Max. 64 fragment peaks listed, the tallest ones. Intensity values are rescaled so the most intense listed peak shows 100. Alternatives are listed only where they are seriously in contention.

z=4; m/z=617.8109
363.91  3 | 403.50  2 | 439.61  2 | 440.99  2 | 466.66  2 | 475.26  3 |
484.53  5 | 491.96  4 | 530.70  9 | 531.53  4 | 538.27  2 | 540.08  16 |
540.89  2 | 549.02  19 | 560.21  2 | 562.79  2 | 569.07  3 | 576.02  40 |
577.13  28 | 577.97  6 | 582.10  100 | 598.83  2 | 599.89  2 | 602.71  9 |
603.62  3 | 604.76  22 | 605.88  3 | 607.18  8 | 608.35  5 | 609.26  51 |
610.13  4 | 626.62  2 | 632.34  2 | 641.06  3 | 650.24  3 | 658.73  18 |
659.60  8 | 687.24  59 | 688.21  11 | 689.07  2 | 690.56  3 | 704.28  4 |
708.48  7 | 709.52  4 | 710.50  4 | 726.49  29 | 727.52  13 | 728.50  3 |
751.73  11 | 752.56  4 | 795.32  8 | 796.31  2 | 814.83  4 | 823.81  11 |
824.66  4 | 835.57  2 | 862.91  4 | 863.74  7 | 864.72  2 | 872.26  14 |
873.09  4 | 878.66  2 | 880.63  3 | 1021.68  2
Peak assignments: 530.70 (y16+++), 538.27 (b5), 549.02 (b11++), 576.02 (y18-H2O+++ or y6), 582.10 (y18+++), 658.73 (y13++ or b13++), 687.24 (y14++), 726.49 (b7), 727.52 (b7 isotope), 751.73 (y15++), 795.32 (y16++), 823.81 (y17++), 872.26 (y18++), 880.63 (b9)
What it could be:
* FGHPVSTPGSEGYGIVHAVGDGVTK (very strong)
Chemical formula: C110H166N30O35
Monoisotopic mass: 2467.2132 Da
Precursor mass error: +0.5 ppm
Matched intensity: 54%
Bonds covered: 6 of 24
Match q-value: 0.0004

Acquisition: This sample is of Selaginella moellendorffii origin. Experimental condition: run type: fraction series; material: green tissue; extract: native protein extract, size exclusion chromatography; fraction: SEC fraction 33. The proteins underwent trypsin digestion. Instrument = Orbitrap Fusion Lumos. The fragment scans are low resolution (about ±0.5 m/z).